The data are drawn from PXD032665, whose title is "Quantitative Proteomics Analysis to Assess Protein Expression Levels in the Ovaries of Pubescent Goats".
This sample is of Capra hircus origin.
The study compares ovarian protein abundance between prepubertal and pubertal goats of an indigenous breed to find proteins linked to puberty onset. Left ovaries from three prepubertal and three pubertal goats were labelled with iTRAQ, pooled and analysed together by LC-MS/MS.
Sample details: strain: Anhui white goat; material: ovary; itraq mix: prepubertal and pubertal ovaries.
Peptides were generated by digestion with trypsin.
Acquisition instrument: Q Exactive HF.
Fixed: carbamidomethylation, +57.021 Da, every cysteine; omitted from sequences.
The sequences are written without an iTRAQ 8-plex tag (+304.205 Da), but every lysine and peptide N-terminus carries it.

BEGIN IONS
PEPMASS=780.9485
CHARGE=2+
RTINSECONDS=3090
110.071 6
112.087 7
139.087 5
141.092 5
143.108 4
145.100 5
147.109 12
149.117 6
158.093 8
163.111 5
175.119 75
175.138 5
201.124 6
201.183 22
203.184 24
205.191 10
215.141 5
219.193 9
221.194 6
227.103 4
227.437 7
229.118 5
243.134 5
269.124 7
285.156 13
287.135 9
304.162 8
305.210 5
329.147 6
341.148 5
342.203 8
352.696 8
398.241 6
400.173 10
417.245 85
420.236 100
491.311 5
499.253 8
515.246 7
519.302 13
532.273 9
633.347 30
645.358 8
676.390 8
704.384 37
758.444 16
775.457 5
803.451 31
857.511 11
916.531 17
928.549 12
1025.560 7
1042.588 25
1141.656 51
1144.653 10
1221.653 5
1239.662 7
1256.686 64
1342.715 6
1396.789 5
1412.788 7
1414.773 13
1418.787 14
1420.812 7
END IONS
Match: DVNAVLIDLER 0.99
Mods: only the fixed ones | Elemental formula: C61[13C]7H117N18[15N]O22 | Precursor mass error: -0.1 ppm | Bond coverage: 10 of 10 | Neutral mass: 1559.882 Da | Stretches of unproven order: none
Ion assignments:
| m/z | ion |
|---|---|
| 175.119 | y1 |
| 304.162 | y2 |
| 417.245 | y3 |
| 532.273 | y4 |
| 645.358 | y5 |
| 758.444 | y6 |
| 857.511 | y7 |
| 928.549 | y8 |
| 1042.588 | y9 |
| 1141.656 | y10 |
| 420.236 | b1 |
| 519.302 | b2 |
| 633.347 | b3 |
| 704.384 | b4 |
| 803.451 | b5 |
| 916.531 | b6 |
| 1144.653 | b8 |
| 158.093 | y1-NH3 |
| 287.135 | y2-NH3 |
| 515.246 | y4-NH3 |
| 1025.560 | y9-NH3 |
| 491.311 | a2 |
| 676.390 | a4 |
| 775.457 | a5 |
| 201.124 | ID-CO internal |
| 215.141 | LE-CO internal |
| 229.118 | ID internal |
| 243.134 | LE internal |
| 285.156 | VNA internal |
| 342.203 | LID internal |
| 398.241 | NAVL internal |
| 112.087 | Imm-R-NH3 |
| 305.210 | whole tag |